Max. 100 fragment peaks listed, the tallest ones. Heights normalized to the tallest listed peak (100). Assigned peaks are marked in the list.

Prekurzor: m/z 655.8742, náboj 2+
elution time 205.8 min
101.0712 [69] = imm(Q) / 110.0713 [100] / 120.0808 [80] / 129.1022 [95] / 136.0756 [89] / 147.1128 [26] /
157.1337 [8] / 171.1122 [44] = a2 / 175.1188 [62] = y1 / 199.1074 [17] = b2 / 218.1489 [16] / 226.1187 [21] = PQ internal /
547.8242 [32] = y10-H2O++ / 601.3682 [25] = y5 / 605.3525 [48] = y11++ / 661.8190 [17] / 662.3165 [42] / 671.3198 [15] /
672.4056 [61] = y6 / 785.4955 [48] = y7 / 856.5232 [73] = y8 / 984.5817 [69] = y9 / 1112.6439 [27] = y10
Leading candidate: TPQQALAALLER - 99%
Molecular formula: C57H99N17O18
Calculated monoisotopic mass: 1309.7354 Da
Cleavages seen: 8 of 11
Protein: Uncharacterized protein (PP_1120, Q88NT4)
Position in protein: 9-20
Stretches of unproven order: A8-E11

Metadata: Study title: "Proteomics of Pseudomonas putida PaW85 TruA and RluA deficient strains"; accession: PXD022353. Taxonomy: Pseudomonas putida KT2440. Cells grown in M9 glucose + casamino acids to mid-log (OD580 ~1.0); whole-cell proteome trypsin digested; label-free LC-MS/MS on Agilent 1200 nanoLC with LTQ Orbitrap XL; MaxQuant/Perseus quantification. The sample: strain: PaW85 (KT2440 isogenic); material: whole cells; genotype: rluA deletion; medium: M9 glucose + casamino acids; time: mid-log phase. Digest: trypsin. MS instrument: LTQ Orbitrap XL.